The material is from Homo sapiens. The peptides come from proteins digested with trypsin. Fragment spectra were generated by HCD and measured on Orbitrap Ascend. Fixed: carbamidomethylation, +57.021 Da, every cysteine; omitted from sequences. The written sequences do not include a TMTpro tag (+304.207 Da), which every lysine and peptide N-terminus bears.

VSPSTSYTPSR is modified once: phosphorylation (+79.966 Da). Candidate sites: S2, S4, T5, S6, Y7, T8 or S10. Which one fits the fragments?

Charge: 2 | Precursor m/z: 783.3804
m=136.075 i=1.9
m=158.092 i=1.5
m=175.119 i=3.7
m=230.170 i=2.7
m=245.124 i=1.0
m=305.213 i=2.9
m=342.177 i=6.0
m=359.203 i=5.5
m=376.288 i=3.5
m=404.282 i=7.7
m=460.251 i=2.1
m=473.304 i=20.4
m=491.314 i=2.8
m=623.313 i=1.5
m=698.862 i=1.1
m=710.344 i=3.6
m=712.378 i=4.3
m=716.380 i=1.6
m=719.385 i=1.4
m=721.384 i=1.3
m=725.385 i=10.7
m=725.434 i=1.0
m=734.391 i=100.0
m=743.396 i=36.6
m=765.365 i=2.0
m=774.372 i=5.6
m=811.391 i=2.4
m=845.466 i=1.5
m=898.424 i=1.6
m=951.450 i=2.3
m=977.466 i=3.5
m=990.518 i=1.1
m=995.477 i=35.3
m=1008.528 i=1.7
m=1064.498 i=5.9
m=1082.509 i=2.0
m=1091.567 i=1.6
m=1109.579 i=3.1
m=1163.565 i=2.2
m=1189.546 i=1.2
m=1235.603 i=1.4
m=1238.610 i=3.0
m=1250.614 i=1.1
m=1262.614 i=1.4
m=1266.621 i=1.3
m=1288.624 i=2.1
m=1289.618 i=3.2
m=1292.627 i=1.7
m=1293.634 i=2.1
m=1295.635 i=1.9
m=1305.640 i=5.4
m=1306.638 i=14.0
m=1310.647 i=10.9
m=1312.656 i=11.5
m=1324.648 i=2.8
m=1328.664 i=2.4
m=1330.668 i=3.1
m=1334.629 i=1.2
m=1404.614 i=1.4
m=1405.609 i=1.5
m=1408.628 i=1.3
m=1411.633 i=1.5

Judged by y8 at 898.424 and y9 at 995.477, the fit is to S2 and not to S4. The ion evidence from y7 at 811.391, y8 at 898.424 and y9 at 995.477 matches a modified S2 and not a modification on T5. The evidence from y6 at 710.344, y7 at 811.391 and y9 at 995.477 fits S2 and not S6. It sits on S2: VS(+79.97)PSTSYTPSR.

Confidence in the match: 99%
Fragment annotation: immonium Y at 136.08 | y1-17 at 158.09 | y1 at 175.12 | y2-17 at 245.12 | tag ion at 305.21 | y3-17 at 342.18 | y3 at 359.20 | a1 at 376.29 | b1 at 404.28 | y4 at 460.25 | b2-98 at 473.30 | y5 at 623.31 | y6 at 710.34 | p-98^2 at 734.39 | p-18^2 at 774.37 | y7 at 811.39 | b6-98 at 845.47 | y8 at 898.42 | y9-18 at 977.47 | y9 at 995.48 | b7-98 at 1008.53 | y10-98 at 1064.50 | b8-98 at 1109.58 | b8-18 at 1189.55